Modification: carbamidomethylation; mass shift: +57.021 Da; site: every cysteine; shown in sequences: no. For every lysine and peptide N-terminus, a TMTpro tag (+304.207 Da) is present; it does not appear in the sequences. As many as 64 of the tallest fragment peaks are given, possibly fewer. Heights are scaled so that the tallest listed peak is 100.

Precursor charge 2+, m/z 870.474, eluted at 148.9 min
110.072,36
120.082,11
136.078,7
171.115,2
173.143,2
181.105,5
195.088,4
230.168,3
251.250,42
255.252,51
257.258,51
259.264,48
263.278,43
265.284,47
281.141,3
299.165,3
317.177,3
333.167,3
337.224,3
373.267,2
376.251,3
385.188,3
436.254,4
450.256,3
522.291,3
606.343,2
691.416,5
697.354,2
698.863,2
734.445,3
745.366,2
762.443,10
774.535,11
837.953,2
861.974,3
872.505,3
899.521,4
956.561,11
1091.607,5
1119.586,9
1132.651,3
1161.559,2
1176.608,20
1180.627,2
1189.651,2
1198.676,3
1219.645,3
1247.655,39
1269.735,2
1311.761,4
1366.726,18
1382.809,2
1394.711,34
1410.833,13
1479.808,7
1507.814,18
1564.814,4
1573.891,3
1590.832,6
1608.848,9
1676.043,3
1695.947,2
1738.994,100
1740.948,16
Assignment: APFAAHGYGAFLTL
Conf.: almost certain, 99%
Runners-up: none in contention
Theoretical neutral mass: 1738.9367 Da; Explained intensity: 31%; Peptide ends: one end was not made by the enzyme
Peak assignments: Imm-H (110.072), Imm-F (120.082), Imm-Y (136.078), b1 (376.251), b4 (691.416), b5 (762.443), precursor-17(2+) (861.974), b6 (899.521), b8 (1119.586), b9 (1176.608), a10 (1219.645), b10 (1247.655), a11 (1366.726), b11 (1394.711), a12 (1479.808), b12 (1507.814), b13-18 (1590.832), b13 (1608.848)

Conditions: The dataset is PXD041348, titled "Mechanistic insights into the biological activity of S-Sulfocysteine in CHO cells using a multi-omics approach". Organism of origin: Cricetulus griseus. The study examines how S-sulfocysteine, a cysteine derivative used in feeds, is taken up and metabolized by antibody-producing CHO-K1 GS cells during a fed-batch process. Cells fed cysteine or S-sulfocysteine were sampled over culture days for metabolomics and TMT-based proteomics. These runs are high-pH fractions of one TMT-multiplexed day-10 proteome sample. Conditions of this sample: run type: fraction series; strain: CHO-K1 GS; material: cells; extract: tryptic peptides, high pH reversed-phase fraction; fraction: fraction 4. Digest: trypsin. These spectra were measured on timsTOF Pro.